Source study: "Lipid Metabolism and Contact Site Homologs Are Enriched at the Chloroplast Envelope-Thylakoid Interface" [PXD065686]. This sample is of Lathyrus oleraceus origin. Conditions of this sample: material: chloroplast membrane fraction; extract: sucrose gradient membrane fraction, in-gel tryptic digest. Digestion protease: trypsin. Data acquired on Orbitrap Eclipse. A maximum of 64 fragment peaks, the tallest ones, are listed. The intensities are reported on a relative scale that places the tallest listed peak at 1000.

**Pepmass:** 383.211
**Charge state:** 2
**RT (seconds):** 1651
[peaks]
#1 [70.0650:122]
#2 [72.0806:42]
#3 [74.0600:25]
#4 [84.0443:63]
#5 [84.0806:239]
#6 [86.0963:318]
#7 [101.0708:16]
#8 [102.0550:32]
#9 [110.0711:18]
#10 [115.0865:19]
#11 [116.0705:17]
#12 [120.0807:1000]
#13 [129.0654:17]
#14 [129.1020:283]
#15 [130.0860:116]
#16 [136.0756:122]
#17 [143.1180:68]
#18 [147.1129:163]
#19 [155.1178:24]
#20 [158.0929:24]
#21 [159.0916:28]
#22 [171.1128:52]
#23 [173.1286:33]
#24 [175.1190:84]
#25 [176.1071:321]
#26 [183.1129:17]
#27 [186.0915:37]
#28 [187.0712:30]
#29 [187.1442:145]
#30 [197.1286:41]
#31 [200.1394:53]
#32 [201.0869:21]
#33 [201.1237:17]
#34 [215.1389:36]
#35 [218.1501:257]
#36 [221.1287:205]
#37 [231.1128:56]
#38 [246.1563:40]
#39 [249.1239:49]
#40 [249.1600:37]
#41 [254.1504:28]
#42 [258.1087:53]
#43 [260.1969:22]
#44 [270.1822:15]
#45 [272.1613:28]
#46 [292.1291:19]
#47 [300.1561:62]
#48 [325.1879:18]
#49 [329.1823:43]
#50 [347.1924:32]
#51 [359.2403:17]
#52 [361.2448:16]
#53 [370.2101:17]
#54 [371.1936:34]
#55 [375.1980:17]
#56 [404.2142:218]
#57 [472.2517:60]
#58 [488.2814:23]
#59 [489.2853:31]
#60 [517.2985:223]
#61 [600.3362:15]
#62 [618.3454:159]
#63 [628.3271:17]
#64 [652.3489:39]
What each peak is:
| m/z | ion |
|---|---|
| 147.1129 | y1 +K |
| 218.1501 | y2 +A |
| 347.1924 | y3 +E |
| 404.2142 | y4 +G |
| 517.2985 | y5 +L |
| 618.3454 | y6 +T |
| 249.1239 | b2 +FT |
| 129.1020 | y1-H2O |
| 130.0860 | y1-NH3 |
| 200.1394 | y2-H2O |
| 201.1237 | y2-NH3 |
| 329.1823 | y3-H2O |
| 600.3362 | y6-H2O |
| 231.1128 | b2-H2O |
| 221.1287 | a2 |
| 143.1180 | int LG-CO |
| 171.1128 | int LG |
| 187.0712 | int GE |
| 187.1442 | int TL-CO |
| 197.1286 | int TL-H2O |
| 201.0869 | int EA |
| 215.1389 | int TL |
| 254.1504 | int TLG-H2O |
| 258.1087 | int GEA |
| 272.1613 | int TLG |
| 300.1561 | int LGE |
| 371.1936 | int LGEA |
| 74.0600 | T immonium |
| 84.0443 | E-H2O immonium |
| 84.0806 | K-NH3 immonium |
| 86.0963 | L/I immonium |
| 102.0550 | E immonium |
| 120.0807 | F immonium |
ID: FTLGEAK, firm
Mods: none
Molecular formula: C35H56N8O11
Share of listed intensity explained: 76%
Bond coverage: 6 of 6
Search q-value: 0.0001
Protein's organism: Pisum sativum
Precursor neutral mass: 764.407 Da